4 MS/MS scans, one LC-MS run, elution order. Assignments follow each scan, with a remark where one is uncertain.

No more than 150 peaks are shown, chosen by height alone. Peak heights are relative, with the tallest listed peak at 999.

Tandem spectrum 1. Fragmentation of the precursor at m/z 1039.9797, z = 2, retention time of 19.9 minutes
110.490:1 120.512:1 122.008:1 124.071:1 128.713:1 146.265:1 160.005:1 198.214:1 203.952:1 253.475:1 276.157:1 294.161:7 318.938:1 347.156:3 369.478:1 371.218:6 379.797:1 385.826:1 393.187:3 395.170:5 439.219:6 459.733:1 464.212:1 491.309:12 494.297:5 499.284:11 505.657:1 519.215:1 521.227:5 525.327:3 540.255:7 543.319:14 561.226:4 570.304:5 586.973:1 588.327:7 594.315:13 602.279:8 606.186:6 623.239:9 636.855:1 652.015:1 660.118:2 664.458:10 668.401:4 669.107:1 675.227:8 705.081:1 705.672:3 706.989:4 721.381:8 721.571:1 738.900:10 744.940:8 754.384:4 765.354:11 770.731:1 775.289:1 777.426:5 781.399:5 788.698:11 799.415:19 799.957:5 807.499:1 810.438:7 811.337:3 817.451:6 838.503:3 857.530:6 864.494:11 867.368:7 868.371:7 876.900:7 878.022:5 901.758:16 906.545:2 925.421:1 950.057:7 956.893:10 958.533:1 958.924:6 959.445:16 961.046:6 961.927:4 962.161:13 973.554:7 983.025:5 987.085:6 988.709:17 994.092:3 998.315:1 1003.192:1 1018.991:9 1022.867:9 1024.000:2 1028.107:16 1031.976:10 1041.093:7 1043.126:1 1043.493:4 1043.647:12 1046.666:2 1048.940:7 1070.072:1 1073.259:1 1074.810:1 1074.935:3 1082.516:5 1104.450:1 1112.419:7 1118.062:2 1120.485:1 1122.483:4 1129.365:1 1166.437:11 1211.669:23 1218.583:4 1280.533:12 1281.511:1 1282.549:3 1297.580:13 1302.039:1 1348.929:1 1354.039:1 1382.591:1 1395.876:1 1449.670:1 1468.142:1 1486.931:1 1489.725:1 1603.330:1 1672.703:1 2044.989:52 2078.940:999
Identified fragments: 439.22 is y3 +EYK, 602.28 is y4 +Y, 765.35 is y5 +Y, 1120.49 is y9, 1280.53 is y10 +C(+57.02), 1672.70 is y13 +YQT, 961.93 is y15++ +HL, 294.16 is b3 +GVH, 570.30 is b5 +LY, 799.42 is b7 +QT, 959.45 is b8 +C(+57.02), 781.40 is b7-H2O, 1297.58 is b12-NH3, 2078.94 is precursor
Best candidate: GVHLYQTC(+57.02)PSGNYYEYK [60%]; alternatively something else [40%]

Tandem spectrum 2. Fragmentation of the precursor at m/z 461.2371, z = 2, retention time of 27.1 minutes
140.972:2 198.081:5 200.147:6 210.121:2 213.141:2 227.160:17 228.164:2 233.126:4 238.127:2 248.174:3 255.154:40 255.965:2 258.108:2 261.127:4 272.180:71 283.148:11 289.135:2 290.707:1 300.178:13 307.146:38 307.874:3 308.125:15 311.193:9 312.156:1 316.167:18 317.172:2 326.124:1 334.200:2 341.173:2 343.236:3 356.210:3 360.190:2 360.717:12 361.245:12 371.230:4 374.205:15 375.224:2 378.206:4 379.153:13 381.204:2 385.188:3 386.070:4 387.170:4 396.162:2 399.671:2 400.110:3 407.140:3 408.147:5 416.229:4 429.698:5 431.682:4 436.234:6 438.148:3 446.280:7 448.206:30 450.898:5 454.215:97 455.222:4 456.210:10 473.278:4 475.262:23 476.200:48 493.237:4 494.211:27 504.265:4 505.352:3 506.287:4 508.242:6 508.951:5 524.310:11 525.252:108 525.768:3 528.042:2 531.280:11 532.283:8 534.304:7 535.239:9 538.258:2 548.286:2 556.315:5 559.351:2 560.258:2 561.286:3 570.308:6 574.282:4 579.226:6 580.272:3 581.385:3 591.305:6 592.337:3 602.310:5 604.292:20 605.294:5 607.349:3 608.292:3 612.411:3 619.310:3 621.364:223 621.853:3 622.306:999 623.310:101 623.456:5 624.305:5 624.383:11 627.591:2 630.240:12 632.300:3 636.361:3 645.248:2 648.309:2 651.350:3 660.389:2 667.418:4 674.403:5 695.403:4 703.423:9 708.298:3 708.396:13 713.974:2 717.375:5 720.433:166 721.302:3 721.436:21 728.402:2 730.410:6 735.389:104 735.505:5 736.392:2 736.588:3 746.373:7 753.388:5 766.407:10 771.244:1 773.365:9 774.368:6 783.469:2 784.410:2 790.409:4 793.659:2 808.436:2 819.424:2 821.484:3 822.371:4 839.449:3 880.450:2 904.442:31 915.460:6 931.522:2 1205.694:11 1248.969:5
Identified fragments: 307.15 is y2 +C(+57.02)K, 454.22 is y3 +F, 525.25 is y4 +A, 622.31 is y5 +P, 735.39 is y6 +L, 289.14 is y2-H2O, 272.18 is a2, 316.17 is internal PAF, 476.20 is internal PAFC(+57.02), 317.17 is internal PAF isotope, 455.22 is y3 isotope, 623.31 is y5 isotope, 736.39 is y6 isotope
Best candidate: WLPAFC(+57.02)K [99%]

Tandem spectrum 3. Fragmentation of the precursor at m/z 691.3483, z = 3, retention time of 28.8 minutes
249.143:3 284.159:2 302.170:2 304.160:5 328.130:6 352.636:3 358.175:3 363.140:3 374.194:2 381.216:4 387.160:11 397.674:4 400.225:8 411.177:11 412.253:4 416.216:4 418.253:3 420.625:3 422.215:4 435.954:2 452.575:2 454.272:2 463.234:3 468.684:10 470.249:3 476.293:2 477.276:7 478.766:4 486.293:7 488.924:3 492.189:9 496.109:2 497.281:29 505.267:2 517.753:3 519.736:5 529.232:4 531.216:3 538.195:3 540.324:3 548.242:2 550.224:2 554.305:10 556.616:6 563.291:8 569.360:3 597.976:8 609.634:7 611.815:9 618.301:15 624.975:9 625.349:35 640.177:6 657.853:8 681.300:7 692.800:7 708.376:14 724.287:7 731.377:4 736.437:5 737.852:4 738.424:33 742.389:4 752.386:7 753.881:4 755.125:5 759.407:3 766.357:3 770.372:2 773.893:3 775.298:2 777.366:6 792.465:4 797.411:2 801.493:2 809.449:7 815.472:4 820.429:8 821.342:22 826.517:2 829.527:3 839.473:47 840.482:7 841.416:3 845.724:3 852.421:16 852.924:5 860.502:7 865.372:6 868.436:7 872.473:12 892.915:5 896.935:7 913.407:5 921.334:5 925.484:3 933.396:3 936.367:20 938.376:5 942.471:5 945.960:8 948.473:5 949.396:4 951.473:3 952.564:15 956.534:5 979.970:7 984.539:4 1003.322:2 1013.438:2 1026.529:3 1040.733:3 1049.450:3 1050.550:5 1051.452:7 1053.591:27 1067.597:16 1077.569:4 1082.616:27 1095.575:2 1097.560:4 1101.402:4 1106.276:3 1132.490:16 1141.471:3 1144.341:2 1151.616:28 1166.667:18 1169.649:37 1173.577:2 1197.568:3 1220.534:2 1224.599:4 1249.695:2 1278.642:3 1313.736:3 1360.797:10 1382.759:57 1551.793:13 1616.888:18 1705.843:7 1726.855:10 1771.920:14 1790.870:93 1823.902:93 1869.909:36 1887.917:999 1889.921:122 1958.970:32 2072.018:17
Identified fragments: 304.16 is y2 +ER, 554.31 is y4 +HL, 625.35 is y5 +A, 738.42 is y6 +L, 839.47 is y7 +T, 952.56 is y8 +I, 1067.60 is y9 +D, 1166.67 is y10 +V, 852.42 is y15++, 1790.87 is y16 +S, 1887.92 is y17 +P, 1958.97 is y18 +A, 979.97 is y18++, 400.23 is y3-NH3, 1050.55 is y9-NH3, 1249.70 is y11-CH4SO, 742.39 is y13-H2O++, 1869.91 is y17-H2O, 840.48 is y7 isotope, 852.92 is y15++ isotope
Best candidate: LAPSSDSTM(+15.99)VDITLAHLER [99%]

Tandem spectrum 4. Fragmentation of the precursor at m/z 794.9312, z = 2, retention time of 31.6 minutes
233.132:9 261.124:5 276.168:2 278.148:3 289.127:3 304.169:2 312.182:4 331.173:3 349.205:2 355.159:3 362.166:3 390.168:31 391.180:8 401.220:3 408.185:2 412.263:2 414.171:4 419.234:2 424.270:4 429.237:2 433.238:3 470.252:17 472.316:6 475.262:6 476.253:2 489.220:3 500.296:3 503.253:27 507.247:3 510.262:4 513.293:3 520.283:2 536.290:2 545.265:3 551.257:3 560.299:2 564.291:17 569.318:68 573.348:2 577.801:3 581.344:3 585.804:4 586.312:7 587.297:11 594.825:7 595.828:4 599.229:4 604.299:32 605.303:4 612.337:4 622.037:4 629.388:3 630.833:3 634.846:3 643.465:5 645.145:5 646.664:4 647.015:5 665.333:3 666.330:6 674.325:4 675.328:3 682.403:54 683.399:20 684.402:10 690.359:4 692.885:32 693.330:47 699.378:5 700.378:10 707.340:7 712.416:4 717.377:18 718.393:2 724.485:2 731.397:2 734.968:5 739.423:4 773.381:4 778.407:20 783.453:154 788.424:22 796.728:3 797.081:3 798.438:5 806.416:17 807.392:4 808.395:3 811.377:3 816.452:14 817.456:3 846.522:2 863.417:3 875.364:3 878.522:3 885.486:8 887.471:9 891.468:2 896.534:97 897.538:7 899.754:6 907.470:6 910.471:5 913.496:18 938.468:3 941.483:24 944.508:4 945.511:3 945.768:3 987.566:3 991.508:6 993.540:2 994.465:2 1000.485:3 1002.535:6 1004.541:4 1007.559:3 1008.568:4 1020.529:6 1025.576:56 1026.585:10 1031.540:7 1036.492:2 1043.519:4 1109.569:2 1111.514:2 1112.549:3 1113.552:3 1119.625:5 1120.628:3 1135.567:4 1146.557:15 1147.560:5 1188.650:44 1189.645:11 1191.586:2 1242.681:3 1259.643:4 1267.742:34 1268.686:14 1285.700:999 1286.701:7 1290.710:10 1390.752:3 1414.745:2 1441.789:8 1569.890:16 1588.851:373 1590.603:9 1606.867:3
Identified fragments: 312.18 is y2 +HR, 470.25 is y4 +SA, 569.32 is y5 +V, 682.40 is y6 +I, 783.45 is y7 +T, 896.53 is y8 +L, 1025.58 is y9 +E, 513.29 is y9++, 1188.65 is y10 +Y, 594.83 is y10++, 1285.70 is y11 +P, 692.89 is y12++ +V, 1441.79 is y13 +G, 304.17 is b3 +FGV, 401.22 is b4 +P, 564.29 is b5 +Y, 693.33 is b6 +E, 806.42 is b7 +L, 907.47 is b8 +T, 1020.53 is b9 +I, 1119.63 is b10 +V, 1414.75 is b13 +SAH, 878.52 is y8-H2O, 1007.56 is y9-H2O, 1008.57 is y9-NH3, 586.31 is y10-NH3++, 1268.69 is y11-NH3, 634.85 is y11-NH3++, 1002.54 is b9-H2O, 276.17 is a3, 536.29 is a5, 665.33 is a6, 1588.85 is precursor, 233.13 is internal PY-CO, 261.12 is internal PY, 390.17 is internal PYE, 503.25 is internal PYEL, 507.25 is internal YELT, 604.30 is internal PYELT, 605.30 is internal PYELT isotope, 897.54 is y8 isotope, 1026.59 is y9 isotope, 1120.63 is b10 isotope, 1189.65 is y10 isotope, 1286.70 is y11 isotope
Best candidate: FGVPYELTIVSAHR [99%]
Looks chimeric with: LAFIDSGVGM(+15.99)QLAPR/2 at m/z 795.92, with 731.40 is y6, 944.51 is y9, 1031.54 is y10, 1259.64 is y12

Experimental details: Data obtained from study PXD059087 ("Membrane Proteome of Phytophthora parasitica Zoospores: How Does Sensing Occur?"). The sample comes from Phytophthora nicotianae. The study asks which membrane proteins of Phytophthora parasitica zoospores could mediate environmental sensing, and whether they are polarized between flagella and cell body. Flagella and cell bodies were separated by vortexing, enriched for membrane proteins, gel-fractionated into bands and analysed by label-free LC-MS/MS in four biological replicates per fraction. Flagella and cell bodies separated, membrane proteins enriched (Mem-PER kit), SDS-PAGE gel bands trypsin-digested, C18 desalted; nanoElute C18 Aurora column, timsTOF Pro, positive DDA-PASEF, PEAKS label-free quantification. The proteins underwent trypsin digestion. Instrument of acquisition: timsTOF Pro.